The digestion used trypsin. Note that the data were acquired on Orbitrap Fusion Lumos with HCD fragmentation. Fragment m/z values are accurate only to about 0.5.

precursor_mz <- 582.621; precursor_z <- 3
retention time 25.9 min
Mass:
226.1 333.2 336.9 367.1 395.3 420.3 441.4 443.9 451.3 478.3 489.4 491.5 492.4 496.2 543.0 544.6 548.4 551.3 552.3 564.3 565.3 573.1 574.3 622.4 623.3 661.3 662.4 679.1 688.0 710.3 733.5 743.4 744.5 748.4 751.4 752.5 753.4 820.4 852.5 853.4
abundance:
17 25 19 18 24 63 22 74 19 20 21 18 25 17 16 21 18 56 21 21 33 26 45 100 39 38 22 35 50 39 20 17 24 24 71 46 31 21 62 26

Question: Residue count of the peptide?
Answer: Its length is 16 residues.

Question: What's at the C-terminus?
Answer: Residue: arginine (R).

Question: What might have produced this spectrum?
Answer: ENKPPLSQTEAMSGTR
Confidence: 0.99

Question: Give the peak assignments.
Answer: 226.1 b2-H2O+ | 333.2 y3+ | 420.3 y4+ | 451.3 b4-H2O+ | 489.4 b9-H2O++ | 548.4 b5-H2O+ | 551.3 y5+ | 552.3 y5+ M+1 | 622.4 y6+ | 623.3 y6+ M+1 | 688.0 y13++ | 733.5 y7-H2O+ | 748.4 b7-H2O+ | 751.4 y7+ | 852.5 y8+ | 853.4 y8+ M+1

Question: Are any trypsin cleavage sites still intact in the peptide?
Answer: No site was missed.

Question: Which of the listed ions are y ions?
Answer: y3, y4, y5, y6, y7, y8 and y13.

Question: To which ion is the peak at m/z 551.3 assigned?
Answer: m/z 551.3, ion y5+, the last 5 residues (MSGTR), charge 1+.